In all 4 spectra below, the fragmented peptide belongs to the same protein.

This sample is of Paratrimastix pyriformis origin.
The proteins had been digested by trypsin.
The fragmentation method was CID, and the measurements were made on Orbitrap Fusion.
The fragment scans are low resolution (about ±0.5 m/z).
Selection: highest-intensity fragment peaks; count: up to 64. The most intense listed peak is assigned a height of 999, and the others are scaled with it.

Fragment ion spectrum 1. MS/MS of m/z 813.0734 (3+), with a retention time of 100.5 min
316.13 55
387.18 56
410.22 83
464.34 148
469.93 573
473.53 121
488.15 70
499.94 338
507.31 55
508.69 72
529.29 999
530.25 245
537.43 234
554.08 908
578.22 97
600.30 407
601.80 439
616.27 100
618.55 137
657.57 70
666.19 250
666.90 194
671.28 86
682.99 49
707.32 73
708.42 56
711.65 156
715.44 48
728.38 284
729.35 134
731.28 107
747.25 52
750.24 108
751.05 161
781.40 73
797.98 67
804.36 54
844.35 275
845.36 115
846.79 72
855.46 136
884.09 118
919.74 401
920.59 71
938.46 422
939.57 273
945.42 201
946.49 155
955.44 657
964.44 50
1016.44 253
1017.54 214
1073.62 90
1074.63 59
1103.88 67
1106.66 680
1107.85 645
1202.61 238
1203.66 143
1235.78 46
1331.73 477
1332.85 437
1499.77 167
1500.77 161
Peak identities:
529.29	y5
600.30	y6
671.28	y7
728.38	y8
938.46	y10
469.93	y10++
1106.66	y12
554.08	y12++
1235.78	y13
618.55	y13++
682.99	y14++
711.65	y15++
747.25	y16++
616.27	b4
731.28	b5
844.35	b6
945.42	b7
473.53	b7++
1016.44	b8
1073.62	b9
537.43	b9++
1202.61	b10
601.80	b10++
1331.73	b11
666.19	b11++
1499.77	b13
750.24	b13++
855.46	b15++
884.09	b16++
919.74	b17++
955.44	b18++
1103.88	b21++
657.57	b11-H2O++
530.25	y5 isotope
729.35	y8 isotope
845.36	b6 isotope
939.57	y10 isotope
946.49	b7 isotope
1074.63	b9 isotope
1203.66	b10 isotope
1332.85	b11 isotope
1500.77	b13 isotope
Sequences that fit:
#1 (+229.16)-DEAADLTAGEEPAPLGAAPAEGR (confidence 99%)

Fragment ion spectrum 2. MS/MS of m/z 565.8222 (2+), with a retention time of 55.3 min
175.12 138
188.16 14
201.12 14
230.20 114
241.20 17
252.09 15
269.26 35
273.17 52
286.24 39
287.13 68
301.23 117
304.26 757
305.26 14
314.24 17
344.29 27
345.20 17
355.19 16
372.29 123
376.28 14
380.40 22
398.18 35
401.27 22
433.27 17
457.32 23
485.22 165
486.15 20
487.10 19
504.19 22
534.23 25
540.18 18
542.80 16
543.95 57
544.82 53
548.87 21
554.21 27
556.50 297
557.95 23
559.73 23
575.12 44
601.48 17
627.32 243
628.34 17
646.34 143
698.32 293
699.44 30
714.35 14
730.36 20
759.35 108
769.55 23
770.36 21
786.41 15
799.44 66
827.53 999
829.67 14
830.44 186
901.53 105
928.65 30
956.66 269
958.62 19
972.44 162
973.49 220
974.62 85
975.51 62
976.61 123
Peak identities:
175.12	y1
304.26	y2
504.19	y4
646.34	y6
759.35	y7
380.40	y7++
830.44	y8
301.23	b1
372.29	b2
485.22	b3
556.50	b4
627.32	b5
698.32	b6
827.53	b7
956.66	b8
286.24	y2-H2O
287.13	y2-NH3
273.17	a1
344.29	a2
457.32	a3
799.44	a7
928.65	a8
699.44	b6 isotope
Sequences that fit:
#1 (+229.16)-AALAAAEER (confidence 99%)

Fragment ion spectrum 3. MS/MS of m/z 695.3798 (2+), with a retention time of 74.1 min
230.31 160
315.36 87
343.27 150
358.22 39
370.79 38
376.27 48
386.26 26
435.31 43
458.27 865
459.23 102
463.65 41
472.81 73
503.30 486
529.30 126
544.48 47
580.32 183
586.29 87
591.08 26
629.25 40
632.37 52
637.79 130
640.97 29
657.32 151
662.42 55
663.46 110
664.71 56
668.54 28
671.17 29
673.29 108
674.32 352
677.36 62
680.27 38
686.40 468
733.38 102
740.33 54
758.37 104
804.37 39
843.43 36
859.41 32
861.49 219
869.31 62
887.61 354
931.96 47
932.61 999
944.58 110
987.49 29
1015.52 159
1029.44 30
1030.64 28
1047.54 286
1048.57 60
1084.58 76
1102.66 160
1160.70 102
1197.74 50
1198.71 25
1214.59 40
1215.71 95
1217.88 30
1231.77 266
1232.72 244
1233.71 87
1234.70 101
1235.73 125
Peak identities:
503.30	y5
632.37	y6
733.38	y7
804.37	y8
861.49	y9
932.61	y10
1047.54	y11
343.27	b1
458.27	b2
529.30	b3
586.29	b4
657.32	b5
758.37	b6
887.61	b7
944.58	b8
1015.52	b9
1102.66	b10
1215.71	b11
843.43	y9-H2O
1029.44	y11-H2O
1084.58	b10-H2O
1197.74	b11-H2O
315.36	a1
686.40	parent-H2O++
459.23	b2 isotope
1048.57	y11 isotope
1198.71	b11-H2O isotope
Sequences that fit:
#1 (+229.16)-LDAGATEGASLR (confidence 99%)

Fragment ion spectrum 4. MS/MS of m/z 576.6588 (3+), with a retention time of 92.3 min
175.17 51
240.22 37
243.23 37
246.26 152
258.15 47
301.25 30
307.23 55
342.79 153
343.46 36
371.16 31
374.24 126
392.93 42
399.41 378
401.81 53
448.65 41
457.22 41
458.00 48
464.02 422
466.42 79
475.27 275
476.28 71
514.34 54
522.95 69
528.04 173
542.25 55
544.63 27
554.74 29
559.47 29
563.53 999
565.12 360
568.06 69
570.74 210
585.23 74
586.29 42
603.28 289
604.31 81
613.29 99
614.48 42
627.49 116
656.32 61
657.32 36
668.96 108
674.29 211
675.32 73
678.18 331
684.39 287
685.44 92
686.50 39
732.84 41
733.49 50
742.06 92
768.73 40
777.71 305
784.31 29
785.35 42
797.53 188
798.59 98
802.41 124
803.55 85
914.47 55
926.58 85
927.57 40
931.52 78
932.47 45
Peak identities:
175.17	y1
246.26	y2
374.24	y3
475.27	y4
603.28	y5
674.29	y6
802.41	y7
401.81	y7++
931.52	y8
466.42	y8++
522.95	y9++
301.25	b1
542.25	b3
613.29	b4
684.39	b5
342.79	b5++
797.53	b6
399.41	b6++
926.58	b7
464.02	b7++
528.04	b8++
563.53	b9++
627.49	b10++
678.18	b11++
742.06	b12++
777.71	b13++
656.32	y6-H2O
785.35	y7-NH3
914.47	y8-NH3
668.96	b11-H2O++
570.74	parent-H2O+++
476.28	y4 isotope
604.31	y5 isotope
614.48	b4 isotope
675.32	y6 isotope
685.44	b5 isotope
798.59	b6 isotope
927.57	b7 isotope
932.47	y8 isotope
Sequences that fit:
#1 (+229.16)-ALQAALEQAQTQAR (confidence 99%)

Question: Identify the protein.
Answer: Uncharacterized protein (PAPYR_4969, A0ABQ8UME4).

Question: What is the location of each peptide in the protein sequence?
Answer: AALAAAEER (644-652), LDAGATEGASLR (861-872), ALQAALEQAQTQAR (1004-1017), DEAADLTAGEEPAPLGAAPAEGR (1154-1176).

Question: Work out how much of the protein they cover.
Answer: The covered part amounts to 58 of 1233 residues (5%).